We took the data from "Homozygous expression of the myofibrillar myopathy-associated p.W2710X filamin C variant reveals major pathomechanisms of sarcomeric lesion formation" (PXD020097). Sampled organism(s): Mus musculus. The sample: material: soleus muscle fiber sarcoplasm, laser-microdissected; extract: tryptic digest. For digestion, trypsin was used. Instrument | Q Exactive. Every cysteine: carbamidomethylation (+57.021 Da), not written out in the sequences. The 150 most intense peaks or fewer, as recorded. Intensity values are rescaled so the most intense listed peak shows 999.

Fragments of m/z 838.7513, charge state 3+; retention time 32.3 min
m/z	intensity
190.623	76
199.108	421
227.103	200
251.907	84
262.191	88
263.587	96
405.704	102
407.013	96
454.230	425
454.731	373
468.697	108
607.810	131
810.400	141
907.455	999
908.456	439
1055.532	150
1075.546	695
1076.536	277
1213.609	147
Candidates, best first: {"PEPTKKEENEVSAPAPPPEEPNK": 0.60}
Observed mass: 2513.232 Da
Explained peaks: {"810.400": "y7", "405.704": "y7++", "907.455": "y8", "454.230": "y8++", "1075.546": "y10", "227.103": "b2", "199.108": "a2", "454.731": "y8++ M+1", "908.456": "y8 M+1"}